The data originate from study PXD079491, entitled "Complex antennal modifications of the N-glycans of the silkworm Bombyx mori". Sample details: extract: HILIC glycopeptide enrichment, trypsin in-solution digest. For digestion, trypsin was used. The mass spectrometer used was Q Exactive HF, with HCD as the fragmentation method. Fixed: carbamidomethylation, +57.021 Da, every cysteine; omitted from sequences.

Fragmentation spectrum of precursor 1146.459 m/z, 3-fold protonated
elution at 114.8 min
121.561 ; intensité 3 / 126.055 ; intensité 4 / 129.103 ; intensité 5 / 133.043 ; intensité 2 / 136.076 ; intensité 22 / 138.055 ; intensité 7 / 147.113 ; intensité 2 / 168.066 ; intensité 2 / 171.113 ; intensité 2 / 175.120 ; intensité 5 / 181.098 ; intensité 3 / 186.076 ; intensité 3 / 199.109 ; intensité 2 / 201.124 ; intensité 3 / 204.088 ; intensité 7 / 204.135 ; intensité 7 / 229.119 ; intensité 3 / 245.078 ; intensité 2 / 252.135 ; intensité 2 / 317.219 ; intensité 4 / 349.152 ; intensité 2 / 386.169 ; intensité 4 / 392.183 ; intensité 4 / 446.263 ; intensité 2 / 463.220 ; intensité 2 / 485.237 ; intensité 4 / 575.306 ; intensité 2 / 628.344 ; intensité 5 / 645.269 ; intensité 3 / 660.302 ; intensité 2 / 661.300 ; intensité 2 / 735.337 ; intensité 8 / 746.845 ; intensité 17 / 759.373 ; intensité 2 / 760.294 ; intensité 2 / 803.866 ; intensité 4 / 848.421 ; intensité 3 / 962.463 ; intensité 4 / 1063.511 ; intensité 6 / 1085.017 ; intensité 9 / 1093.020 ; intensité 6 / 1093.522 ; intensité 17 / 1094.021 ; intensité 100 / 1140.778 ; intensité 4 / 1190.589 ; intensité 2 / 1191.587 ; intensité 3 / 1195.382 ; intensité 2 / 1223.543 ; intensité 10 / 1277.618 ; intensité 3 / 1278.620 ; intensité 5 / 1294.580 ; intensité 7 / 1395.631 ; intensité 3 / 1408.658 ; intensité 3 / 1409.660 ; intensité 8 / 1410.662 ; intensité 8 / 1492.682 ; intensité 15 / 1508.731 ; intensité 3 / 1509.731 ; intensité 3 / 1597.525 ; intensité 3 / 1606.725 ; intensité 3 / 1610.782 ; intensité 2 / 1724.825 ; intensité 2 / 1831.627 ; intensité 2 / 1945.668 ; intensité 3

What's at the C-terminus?
K (lysine).

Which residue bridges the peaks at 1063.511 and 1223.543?
Between the peaks lies a gap of 160.032, matching cysteine (C) with carbamidomethylation, for which the residue mass is 160.031.

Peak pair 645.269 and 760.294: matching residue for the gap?
A difference of 115.025 is observed; it matches aspartate (D), residue mass 115.027.

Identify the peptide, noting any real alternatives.
VNDGVCDCCDGTDEYANPTACTNICEELGK (confidence 0.99)

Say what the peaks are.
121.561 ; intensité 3 none / 126.055 ; intensité 4 none / 129.103 ; intensité 5 y1-H2O / 133.043 ; intensité 2 immonium C(cam) / 136.076 ; intensité 22 immonium Y / 138.055 ; intensité 7 none / 147.113 ; intensité 2 y1 / 168.066 ; intensité 2 none / 171.113 ; intensité 2 none / 175.120 ; intensité 5 none / 181.098 ; intensité 3 none / 186.076 ; intensité 3 none / 199.109 ; intensité 2 none / 201.124 ; intensité 3 none / 204.088 ; intensité 7 none / 204.135 ; intensité 7 y2 / 229.119 ; intensité 3 none / 245.078 ; intensité 2 none / 252.135 ; intensité 2 none / 317.219 ; intensité 4 y3 / 349.152 ; intensité 2 internal YAN / 386.169 ; intensité 4 b4 / 392.183 ; intensité 4 none / 446.263 ; intensité 2 y4 / 463.220 ; intensité 2 none / 485.237 ; intensité 4 b5 / 575.306 ; intensité 2 y5 / 628.344 ; intensité 5 none / 645.269 ; intensité 3 b6 / 660.302 ; intensité 2 none / 661.300 ; intensité 2 none / 735.337 ; intensité 8 y6 / 746.845 ; intensité 17 y13++ / 759.373 ; intensité 2 none / 760.294 ; intensité 2 b7 / 803.866 ; intensité 4 y14++ / 848.421 ; intensité 3 y7 / 962.463 ; intensité 4 y8 / 1063.511 ; intensité 6 y9 / 1085.017 ; intensité 9 none / 1093.020 ; intensité 6 none / 1093.522 ; intensité 17 none / 1094.021 ; intensité 100 none / 1140.778 ; intensité 4 prec-NH3+++ / 1190.589 ; intensité 2 none / 1191.587 ; intensité 3 none / 1195.382 ; intensité 2 b10 / 1223.543 ; intensité 10 y10 / 1277.618 ; intensité 3 none / 1278.620 ; intensité 5 none / 1294.580 ; intensité 7 y11 / 1395.631 ; intensité 3 y12 / 1408.658 ; intensité 3 none / 1409.660 ; intensité 8 none / 1410.662 ; intensité 8 none / 1492.682 ; intensité 15 y13 / 1508.731 ; intensité 3 none / 1509.731 ; intensité 3 none / 1597.525 ; intensité 3 b14 / 1606.725 ; intensité 3 y14 / 1610.782 ; intensité 2 none / 1724.825 ; intensité 2 none / 1831.627 ; intensité 2 b16 / 1945.668 ; intensité 3 b17

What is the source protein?
Glucosidase 2 subunit beta (101746261, L8B6C5), residues 103 to 132.

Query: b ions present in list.
b4, b5, b6, b7, b10, b14, b16 and b17.